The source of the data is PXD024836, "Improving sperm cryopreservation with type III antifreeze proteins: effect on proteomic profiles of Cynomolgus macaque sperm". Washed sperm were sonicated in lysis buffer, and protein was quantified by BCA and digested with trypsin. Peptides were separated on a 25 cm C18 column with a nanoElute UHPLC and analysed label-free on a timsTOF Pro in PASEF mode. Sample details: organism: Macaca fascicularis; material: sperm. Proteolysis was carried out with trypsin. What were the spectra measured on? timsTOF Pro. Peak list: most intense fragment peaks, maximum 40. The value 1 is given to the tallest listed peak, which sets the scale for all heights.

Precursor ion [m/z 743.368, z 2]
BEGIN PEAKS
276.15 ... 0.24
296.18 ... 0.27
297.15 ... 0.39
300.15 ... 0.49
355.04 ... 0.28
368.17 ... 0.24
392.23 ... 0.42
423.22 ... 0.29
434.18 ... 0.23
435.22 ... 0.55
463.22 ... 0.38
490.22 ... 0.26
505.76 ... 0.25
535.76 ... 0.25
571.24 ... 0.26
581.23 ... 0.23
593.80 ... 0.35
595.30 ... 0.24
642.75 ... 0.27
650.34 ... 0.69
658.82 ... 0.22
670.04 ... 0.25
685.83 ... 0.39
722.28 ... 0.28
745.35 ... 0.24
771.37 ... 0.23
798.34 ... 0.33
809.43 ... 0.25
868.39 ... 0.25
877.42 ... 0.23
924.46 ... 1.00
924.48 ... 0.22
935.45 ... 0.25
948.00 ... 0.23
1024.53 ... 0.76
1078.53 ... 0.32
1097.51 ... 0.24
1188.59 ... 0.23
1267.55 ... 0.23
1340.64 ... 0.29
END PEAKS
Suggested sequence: GELYVDKEYLEK
Conf.: firm, 99%
Molecular formula: C68H104N14O23; Calculated mass: 1484.7399 Da; Share of listed intensity explained: 32%; Backbone bonds with an ion: 7 of 11; Stretches of unproven order: G1-E2, K7-Y9, E11-K12
Marked peaks: y2 (276.15), b3 (300.15), a4 (435.22), b4 (463.22), y9^2+ (593.80), y10^2+ (650.34), y6 (809.43), y7 (924.46), b9 (1097.51)